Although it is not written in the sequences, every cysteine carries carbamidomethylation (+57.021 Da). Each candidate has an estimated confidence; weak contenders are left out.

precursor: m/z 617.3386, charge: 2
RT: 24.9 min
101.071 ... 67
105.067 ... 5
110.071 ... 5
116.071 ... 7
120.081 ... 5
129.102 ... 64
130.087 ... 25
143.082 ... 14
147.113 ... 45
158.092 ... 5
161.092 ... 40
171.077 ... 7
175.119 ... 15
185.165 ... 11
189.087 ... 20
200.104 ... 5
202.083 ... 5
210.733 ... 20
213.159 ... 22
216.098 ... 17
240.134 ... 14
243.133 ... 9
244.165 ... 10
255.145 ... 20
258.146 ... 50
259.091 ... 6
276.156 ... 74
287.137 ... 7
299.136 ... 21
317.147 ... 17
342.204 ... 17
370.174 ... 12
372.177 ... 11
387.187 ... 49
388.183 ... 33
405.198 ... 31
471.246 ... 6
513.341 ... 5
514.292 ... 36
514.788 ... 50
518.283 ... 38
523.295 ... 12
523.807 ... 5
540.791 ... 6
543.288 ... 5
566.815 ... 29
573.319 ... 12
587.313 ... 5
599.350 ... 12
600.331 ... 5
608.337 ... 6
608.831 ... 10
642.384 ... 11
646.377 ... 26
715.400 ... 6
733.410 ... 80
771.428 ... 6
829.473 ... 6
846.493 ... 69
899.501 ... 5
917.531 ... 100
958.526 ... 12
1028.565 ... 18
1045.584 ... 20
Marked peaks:
147.11 → y(1)
276.16 → y(2)
405.20 → y(3)
518.28 → y(4)
646.38 → y(5)
733.41 → y(6)
846.49 → y(7)
917.53 → y(8)
1045.58 → y(9)
523.30 → y(9)^2
566.82 → y(10)^2
189.09 → b(2)
317.15 → b(3)
388.18 → b(4)
829.47 → b(8)
958.53 → b(9)
129.10 → y(1)-H2O
130.09 → y(1)-NH3
258.15 → y(2)-H2O
387.19 → y(3)-H2O
715.40 → y(6)-H2O
1028.57 → y(9)-NH3
514.29 → y(9)-H2O^2
514.79 → y(9)-NH3^2
171.08 → b(2)-H2O
299.14 → b(3)-H2O
370.17 → b(4)-H2O
471.25 → b(9)-NH3^2
161.09 → a(2)
608.34 → p-H2O^2
608.83 → p-NH3^2
200.10 → int(QA)
216.10 → int(SQ)
243.13 → int(LE)
259.09 → int(EE)
287.14 → int(SQA)
372.18 → int(LEE)
101.07 → immonium Q
Peptide: TSQALSKLEEK (high)
Theoretical neutral mass: 1232.6612 Da
Intensity explained: 82%
Protein: Acetyl-coenzyme A carboxylase carboxyl transferase subunit beta (accD, Q187P6)
Position in protein: 185-195
Organism: Clostridioides difficile
Observed mass: 1232.663 Da
Order not shown by the fragments: none

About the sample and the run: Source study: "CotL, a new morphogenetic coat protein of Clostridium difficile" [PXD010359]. Species sampled: Clostridioides difficile 630. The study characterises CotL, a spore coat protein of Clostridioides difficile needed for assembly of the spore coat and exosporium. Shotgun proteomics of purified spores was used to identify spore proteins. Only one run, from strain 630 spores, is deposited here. Conditions of this sample: strain: 630; material: spores; extract: total spore proteins, urea 8 M. Proteins were cut into peptides with trypsin. These are HCD spectra acquired on Q Exactive HF.